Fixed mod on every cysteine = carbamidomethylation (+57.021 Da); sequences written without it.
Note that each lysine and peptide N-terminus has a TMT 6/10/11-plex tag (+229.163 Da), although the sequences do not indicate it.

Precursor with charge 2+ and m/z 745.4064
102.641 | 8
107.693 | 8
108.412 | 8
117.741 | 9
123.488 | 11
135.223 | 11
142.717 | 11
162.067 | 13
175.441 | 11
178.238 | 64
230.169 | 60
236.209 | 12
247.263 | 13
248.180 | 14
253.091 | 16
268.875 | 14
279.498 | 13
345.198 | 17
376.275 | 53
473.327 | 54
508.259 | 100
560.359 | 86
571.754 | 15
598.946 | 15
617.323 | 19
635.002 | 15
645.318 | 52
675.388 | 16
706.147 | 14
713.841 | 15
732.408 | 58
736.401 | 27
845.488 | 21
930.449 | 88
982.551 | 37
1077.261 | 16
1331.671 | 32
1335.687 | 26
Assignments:
ion	m/z
intact tag	230.169
int(DH)	253.091
y1	376.275
y2	473.327
b2	508.259
y3	560.359
a3	617.323
b3	645.318
y4	675.388
y5	732.408
p-H2O^2+	736.401
y6	845.488
b6	930.449
y7	982.551
Sequence: YDHLGDSPK
How sure: firm, 99%
Other possibilities: -
Modified residues: only the fixed ones
Chemical formula: C61[13C]8H106N14[15N]2O20
Theoretical neutral mass: 1488.7978 Da
Precursor mass error: +0.3 ppm
Share of listed intensity explained: 64%
Bond coverage: 7 of 8
Protein: NADH-ubiquinone oxidoreductase 75 kDa subunit, mitochondrial (NDUFS1, A0ABI7ZB33)
Organism: Felis catus
Stretches of unproven order: Y1-D2

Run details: The analysed material came from Felis catus. The sample: material: kidney cortex. Protein cleavage by trypsin. The data come from Orbitrap Fusion Lumos.